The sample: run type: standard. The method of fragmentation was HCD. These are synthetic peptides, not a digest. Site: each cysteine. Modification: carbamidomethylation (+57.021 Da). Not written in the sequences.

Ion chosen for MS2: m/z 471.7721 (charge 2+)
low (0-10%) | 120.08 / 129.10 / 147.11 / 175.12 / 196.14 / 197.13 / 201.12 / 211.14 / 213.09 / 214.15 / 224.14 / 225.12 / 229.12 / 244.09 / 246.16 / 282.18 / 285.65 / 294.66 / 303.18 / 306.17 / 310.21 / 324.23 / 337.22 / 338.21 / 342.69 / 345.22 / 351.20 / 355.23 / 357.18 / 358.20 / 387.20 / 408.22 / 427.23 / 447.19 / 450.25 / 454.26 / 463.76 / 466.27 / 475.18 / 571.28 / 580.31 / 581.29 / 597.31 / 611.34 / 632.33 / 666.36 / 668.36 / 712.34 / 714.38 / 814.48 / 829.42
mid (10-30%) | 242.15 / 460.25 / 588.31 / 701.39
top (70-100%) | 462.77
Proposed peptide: QLLQDVAR
Confidence: 0.99
Next best: none
PTMs: none
Formula: C40H71N13O13
Error: +0.2 ppm
Cleavages seen: 7 of 7
Observed mass: 941.530 Da
Annotation: [(462.77, "precursor-H2O^2+"), (701.39, "y6"), (460.25, "y4"), (588.31, "y5"), (242.15, "b2"), (214.15, "a2"), (351.20, "y6^2+"), (345.22, "y3"), (246.16, "y2"), (571.28, "y5-NH3"), (342.69, "y6-NH3^2+"), (175.12, "y1"), (338.21, "b3-NH3"), (355.23, "b3"), (224.14, "b2-H2O"), (294.66, "y5^2+"), (581.29, "b5-NH3"), (814.48, "y7"), (225.12, "b2-NH3"), (580.31, "b5-H2O"), (285.65, "y5-H2O^2+"), (357.18, "int(LQD)"), (466.27, "b4-NH3"), (337.22, "b3-H2O"), (244.09, "int(QD)")]